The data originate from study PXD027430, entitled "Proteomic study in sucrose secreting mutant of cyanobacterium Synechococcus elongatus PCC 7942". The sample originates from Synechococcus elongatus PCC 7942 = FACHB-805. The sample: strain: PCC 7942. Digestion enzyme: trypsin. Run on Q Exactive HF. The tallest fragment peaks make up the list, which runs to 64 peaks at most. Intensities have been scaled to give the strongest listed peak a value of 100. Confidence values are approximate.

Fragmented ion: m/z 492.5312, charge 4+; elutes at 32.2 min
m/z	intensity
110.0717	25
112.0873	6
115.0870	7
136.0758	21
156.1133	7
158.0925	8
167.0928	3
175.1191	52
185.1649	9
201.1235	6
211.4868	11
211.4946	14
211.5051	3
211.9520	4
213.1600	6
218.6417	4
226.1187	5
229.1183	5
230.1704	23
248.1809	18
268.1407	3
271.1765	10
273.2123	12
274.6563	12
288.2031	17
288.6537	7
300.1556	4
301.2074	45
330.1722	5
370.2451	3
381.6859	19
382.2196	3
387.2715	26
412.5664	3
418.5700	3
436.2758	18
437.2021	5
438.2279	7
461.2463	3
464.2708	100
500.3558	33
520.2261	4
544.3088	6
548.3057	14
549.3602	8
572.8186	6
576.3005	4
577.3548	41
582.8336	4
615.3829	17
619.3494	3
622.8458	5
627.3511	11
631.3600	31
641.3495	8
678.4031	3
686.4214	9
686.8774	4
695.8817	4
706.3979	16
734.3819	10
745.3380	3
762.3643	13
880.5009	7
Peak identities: 175.1191 [y1], 288.2031 [y2], 387.2715 [y3], 500.3558 [y4], 615.3829 [y5], 686.4214 [y6], 880.5009 [y8], 582.8336 [y10^2], 631.3600 [y11^2], 695.8817 [y12^2], 301.2074 [b1], 464.2708 [b2], 577.3548 [b3], 706.3979 [b4], 544.3088 [b7^2], 572.8186 [b8^2], 641.3495 [b9^2], 734.3819 [b11^2], 158.0925 [y1-NH3], 271.1765 [y2-NH3], 370.2451 [y3-NH3], 622.8458 [y11-NH3^2], 686.8774 [y12-H2O^2], 273.2123 [a1], 436.2758 [a2], 549.3602 [a3], 678.4031 [a4], 185.1649 [internal IV-CO], 201.1235 [internal DI-CO], 213.1600 [internal IV], 226.1187 [internal PQ], 229.1183 [internal DI], 300.1556 [internal ADI], 382.2196 [internal PQR], 576.3005 [internal PQRGH], 110.0717 [H immonium], 112.0873 [R-NH3 immonium], 136.0758 [Y immonium], 230.1704 [whole tag]
Match: (tmt)-AYIEPQRGHADIVIR [very high, 99%]
Modified residues: a TMT 6/10/11-plex tag on the N-terminus | Monoisotopic mass: 1966.0951 Da | Precursor mass error: +0.3 ppm | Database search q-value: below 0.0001 | Stretches of unproven order: Q6-R7